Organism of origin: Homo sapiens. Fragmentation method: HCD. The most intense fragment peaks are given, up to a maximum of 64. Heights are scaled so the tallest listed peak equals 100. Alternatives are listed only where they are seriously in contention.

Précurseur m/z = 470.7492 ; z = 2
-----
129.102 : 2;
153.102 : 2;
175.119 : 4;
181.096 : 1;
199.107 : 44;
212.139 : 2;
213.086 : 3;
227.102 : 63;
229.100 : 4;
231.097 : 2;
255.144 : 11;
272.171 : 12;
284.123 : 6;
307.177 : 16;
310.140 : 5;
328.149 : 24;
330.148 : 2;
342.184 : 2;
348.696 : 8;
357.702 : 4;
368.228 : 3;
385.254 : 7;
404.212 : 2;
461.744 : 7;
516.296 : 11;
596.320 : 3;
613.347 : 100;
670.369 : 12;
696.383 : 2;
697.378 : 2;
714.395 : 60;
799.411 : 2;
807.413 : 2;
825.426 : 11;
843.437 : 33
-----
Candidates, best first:
1. PETPMLPR | 99%
Modified residues: none
Calculated mass: 939.4848 Da
Share of listed intensity explained: 93%
Species: Homo sapiens
Residues whose order the peaks leave open: none
Peak labels:
mz,ion
613.347,y5
227.102,b2
714.395,y6
199.107,a2
843.437,y7
328.149,b3
307.177,y5++
272.171,y2
516.296,y4
825.426,y7-H2O
255.144,y2-NH3
348.696,y6-H2O++
385.254,y3
461.744,p-H2O++
310.140,b3-H2O
357.702,y6++
229.100,int(PM)
175.119,y1
368.228,y3-NH3
213.086,int(ET-H2O)
596.320,y5-NH3
231.097,int(ET)
342.184,int(PML)
696.383,y6-H2O
330.148,int(TPM)